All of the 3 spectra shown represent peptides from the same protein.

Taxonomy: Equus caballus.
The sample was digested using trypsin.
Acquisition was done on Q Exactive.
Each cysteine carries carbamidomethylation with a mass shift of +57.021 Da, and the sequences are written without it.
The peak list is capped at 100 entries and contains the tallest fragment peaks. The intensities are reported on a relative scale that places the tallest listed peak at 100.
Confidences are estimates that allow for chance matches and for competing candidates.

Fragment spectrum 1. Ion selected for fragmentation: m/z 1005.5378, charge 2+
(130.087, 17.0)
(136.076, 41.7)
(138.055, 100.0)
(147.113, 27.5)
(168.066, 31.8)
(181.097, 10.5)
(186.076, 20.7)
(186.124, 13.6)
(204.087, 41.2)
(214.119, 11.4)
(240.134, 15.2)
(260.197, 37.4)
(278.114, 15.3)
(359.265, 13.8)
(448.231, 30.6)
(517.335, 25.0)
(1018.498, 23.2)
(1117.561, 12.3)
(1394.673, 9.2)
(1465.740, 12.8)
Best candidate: YQRPTKEDVYNVGTVLK
Confidence: very high, 99%
Labelled peaks: immonium Y = 136.076; y2 = 260.197; b3 = 448.231; y1 = 147.113; y5 = 517.335; b8 = 1018.498; y1-NH3 = 130.087; int YN = 278.114; y3 = 359.265; int NV-CO = 186.124; b9 = 1117.561; int NV = 214.119; b11 = 1394.673

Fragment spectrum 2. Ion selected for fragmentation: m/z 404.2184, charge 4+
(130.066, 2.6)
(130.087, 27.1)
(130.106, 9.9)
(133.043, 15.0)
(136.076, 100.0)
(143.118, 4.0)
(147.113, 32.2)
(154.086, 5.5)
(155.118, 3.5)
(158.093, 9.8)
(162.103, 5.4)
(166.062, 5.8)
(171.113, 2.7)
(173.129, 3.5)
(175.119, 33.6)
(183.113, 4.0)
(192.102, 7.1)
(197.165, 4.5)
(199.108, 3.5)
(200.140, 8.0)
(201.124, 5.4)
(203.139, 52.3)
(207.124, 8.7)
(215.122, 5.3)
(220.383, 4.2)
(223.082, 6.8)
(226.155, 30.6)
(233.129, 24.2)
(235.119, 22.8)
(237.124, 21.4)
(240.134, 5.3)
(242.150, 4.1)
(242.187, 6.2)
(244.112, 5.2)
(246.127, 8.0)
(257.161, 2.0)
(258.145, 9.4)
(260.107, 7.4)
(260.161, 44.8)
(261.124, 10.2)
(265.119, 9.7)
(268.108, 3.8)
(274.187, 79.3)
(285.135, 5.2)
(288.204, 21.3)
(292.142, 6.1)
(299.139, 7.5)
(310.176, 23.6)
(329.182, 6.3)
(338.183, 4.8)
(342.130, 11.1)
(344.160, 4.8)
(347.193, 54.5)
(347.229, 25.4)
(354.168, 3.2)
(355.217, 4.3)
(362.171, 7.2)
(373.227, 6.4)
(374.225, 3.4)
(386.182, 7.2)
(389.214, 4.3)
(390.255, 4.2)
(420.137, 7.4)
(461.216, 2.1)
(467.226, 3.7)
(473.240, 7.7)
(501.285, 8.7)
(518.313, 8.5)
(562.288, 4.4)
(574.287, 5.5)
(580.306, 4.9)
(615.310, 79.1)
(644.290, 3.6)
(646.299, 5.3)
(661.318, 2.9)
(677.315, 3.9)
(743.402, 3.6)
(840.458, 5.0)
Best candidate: KIMQCLPKPEDVR
Confidence: very high, 99%
Labelled peaks: y2 = 274.187; y5 = 615.310; y1 = 175.119; immonium C(cam) = 133.043; int PED = 342.130; y1-NH3 = 158.093; b4 = 501.285; int MQC = 420.137; b3 = 373.227; b2 = 242.187; y7 = 840.458; y3 = 389.214; b3-H2O = 355.217; y6 = 743.402; b5-NH3 = 644.290; b5 = 661.318; y2-NH3 = 257.161

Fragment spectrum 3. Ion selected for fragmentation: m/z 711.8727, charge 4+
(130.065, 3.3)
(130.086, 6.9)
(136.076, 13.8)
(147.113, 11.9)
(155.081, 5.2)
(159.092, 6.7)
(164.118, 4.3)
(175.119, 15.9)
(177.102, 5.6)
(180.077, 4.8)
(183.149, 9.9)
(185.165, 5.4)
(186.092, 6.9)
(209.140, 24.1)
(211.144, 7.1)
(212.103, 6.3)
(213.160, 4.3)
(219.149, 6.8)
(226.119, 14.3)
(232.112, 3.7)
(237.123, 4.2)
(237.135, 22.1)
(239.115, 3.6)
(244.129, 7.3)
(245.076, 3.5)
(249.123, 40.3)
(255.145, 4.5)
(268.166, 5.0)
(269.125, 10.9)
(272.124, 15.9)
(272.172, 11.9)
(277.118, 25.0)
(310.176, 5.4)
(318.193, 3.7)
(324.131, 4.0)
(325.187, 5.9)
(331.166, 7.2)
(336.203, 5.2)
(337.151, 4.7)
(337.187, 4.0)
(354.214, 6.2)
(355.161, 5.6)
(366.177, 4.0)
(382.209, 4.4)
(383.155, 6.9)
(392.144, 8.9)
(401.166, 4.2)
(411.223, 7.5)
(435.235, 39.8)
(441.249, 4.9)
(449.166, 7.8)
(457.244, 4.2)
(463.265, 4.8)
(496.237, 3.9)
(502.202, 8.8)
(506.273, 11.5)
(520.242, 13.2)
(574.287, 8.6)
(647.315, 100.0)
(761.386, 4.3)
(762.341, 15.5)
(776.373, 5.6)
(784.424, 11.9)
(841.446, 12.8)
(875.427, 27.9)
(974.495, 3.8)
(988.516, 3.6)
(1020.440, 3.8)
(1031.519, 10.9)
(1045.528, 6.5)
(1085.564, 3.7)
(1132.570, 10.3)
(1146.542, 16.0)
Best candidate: HVVCHKPQVPNGIFVSGFGPLYTYK
Confidence: very high, 99%
Labelled peaks: a2 = 209.140; b2 = 237.135; int VSG-H2O = 226.119; immonium Y = 136.076; y7 = 841.446; y6 = 784.424; y1 = 147.113; int PNG = 269.125; y10 = 1132.570; y4 = 574.287; y3 = 411.223; int VSG = 244.129; y1-NH3 = 130.086; y9 = 1045.528; int KPQ = 354.214; int PQV = 325.187; y2 = 310.176; b3 = 336.203; int GPL = 268.166; int PNGI = 382.209; b6 = 761.386; b4 = 496.237; b9 = 1085.564; b3-H2O = 318.193; y8 = 988.516
Probably co-isolated: FEDGVLDPDYPR (2+), giving y1 = 175.119; y2 = 272.172; b2 = 277.118; b3 = 392.144; y3 = 435.235; b4 = 449.166; y5 = 647.315; y6 = 762.341; y7 = 875.427; y8 = 974.495; y9 = 1031.519; y10 = 1146.542

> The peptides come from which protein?
Complement component 4 binding protein alpha (C4BPA, A0A3Q2HVB6).

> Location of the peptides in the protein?
HVVCHKPQVPNGIFVSGFGPLYTYK (354-378), YQRPTKEDVYNVGTVLK (433-449), KIMQCLPKPEDVR (671-683).

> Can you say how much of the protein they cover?
covered=55; length=714 residues; coverage=8%